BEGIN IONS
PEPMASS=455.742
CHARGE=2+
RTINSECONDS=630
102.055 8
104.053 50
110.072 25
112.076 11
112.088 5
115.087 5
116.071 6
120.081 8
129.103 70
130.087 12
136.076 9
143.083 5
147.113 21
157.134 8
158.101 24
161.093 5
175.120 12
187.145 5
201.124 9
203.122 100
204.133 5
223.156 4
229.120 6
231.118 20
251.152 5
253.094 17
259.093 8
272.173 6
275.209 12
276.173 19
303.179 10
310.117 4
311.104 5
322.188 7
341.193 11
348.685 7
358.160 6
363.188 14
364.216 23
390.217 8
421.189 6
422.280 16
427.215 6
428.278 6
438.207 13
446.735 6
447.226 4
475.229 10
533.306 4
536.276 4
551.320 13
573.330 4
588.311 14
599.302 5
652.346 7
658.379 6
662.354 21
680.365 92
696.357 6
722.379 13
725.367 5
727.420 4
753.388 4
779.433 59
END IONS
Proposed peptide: MVEEFKK
Posterior probability: 99%
Lower-ranked matches: none
Modified residues: none
Source protein: 2-hydroxyglutaryl-CoA dehydratase (Component A) related protein (MMP0349, Q6M0C2)
Protein positions: 42-48
Taxon: Methanococcus maripaludis
Order taken from the database: none
Peaks accounted for:
147.113,y1
275.209,y2
422.280,y3
551.320,y4
680.365,y5
779.433,y6
390.217,y6^2
231.118,b2
129.103,y1-H2O
130.087,y1-NH3
533.306,y4-H2O
662.354,y5-H2O
203.122,a2
446.735,precursor-H2O^2
447.226,precursor-NH3^2
201.124,int VE-CO
229.120,int VE
259.093,int EE
276.173,int FK
358.160,int VEE
102.055,E immonium
104.053,M immonium
120.081,F immonium

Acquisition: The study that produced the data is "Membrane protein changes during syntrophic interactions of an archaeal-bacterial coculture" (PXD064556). Organisms in this study: Nitratidesulfovibrio vulgaris str. Hildenborough and Methanococcus maripaludis S2. Experimental condition: material: whole cells; medium: CCMA medium, anaerobic, 37 °C; time: stationary phase. Protease for the digest: trypsin. Spectra from Orbitrap Exploris 480, fragmentation method HCD.